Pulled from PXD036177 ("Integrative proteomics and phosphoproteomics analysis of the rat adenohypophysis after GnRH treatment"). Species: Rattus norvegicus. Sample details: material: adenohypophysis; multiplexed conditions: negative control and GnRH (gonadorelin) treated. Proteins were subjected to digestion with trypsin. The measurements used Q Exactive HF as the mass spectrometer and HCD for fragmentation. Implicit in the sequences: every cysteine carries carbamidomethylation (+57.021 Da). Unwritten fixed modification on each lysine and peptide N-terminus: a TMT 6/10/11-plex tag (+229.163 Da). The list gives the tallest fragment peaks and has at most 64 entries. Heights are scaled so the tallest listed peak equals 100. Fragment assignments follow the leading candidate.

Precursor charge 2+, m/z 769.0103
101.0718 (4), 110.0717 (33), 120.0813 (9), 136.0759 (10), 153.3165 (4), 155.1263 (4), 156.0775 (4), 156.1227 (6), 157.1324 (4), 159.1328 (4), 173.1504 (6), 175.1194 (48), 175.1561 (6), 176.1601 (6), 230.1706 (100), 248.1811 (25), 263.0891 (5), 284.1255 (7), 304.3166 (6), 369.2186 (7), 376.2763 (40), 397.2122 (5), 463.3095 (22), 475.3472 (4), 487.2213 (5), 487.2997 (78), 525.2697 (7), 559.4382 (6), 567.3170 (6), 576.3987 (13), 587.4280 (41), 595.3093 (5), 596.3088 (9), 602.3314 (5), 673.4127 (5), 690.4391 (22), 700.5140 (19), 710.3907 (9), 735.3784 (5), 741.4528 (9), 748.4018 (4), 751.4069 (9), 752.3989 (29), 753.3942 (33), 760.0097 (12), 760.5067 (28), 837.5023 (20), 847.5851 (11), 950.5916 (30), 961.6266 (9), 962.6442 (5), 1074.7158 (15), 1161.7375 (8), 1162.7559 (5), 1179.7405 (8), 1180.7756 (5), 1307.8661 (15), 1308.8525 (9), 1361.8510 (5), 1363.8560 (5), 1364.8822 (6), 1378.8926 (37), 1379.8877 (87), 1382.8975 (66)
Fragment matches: y1+ +K 376.2763 | y2+ +S 463.3095 | y3+ +L 576.3987 | y4+ +N 690.4391 | y5+ +F 837.5023 | y6+ +L 950.5916 | b1+ +K 587.4280 | b2+ +L 700.5140 | b3+ +F 847.5851 | b4+ +N 961.6266 | b5+ +L 1074.7158 | b6+ +S 1161.7375 | y4-NH3+ 673.4127 | a1+ 559.4382 | p-H2O++ 760.0097 | p-NH3++ 760.5067 | F immonium 120.0813 | tag ion 230.1706
Call: KLFNLSK (very high)
Modified residues: only the fixed ones | Monoisotopic mass: 1536.0008 Da | Matched intensity: 38% | Bonds covered: 6 of 6 | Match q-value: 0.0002 | Observed mass: 1536.006 Da | Order not shown by the fragments: none